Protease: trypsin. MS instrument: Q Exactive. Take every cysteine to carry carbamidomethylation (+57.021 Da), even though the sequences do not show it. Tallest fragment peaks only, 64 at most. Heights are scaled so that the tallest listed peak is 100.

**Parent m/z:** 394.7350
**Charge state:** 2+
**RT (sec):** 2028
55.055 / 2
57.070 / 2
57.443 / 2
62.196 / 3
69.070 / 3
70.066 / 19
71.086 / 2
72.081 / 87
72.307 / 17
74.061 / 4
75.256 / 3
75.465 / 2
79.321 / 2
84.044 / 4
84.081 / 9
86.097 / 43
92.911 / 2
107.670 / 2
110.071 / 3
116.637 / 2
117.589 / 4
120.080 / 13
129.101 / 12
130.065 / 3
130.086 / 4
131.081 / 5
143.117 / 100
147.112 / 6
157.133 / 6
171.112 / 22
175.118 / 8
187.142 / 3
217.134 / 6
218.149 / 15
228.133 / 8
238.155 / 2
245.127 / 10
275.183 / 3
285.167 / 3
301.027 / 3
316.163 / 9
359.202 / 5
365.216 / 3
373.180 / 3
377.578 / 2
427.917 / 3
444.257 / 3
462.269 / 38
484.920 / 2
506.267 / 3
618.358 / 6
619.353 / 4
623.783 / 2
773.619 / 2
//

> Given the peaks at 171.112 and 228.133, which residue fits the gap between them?
Observed difference: 57.021. Matching residue: glycine (G). Residue mass: 57.021.

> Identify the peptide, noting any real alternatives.
AVGVPFAK
Probability: 99%

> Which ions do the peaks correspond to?
143.117 → a2
72.081 → imm(V)
462.269 → y4
171.112 → b2
70.066 → imm(P)
218.149 → y2
120.080 → imm(F)
129.101 → y1-H2O
245.127 → int PF
84.081 → imm(K-NH3)
316.163 → int PFA
228.133 → b3
147.112 → y1
217.134 → int PF-CO
618.358 → y6
130.086 → y1-NH3
444.257 → y4-H2O
365.216 → y3

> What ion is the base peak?
It is a2 at m/z 143.117: the first 2 residues (AV), charge 1+, minus CO.

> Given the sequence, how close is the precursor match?
Since the calculated m/z is 394.7369, the error works out to -4.8 ppm.

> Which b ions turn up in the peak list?
b2 and b3.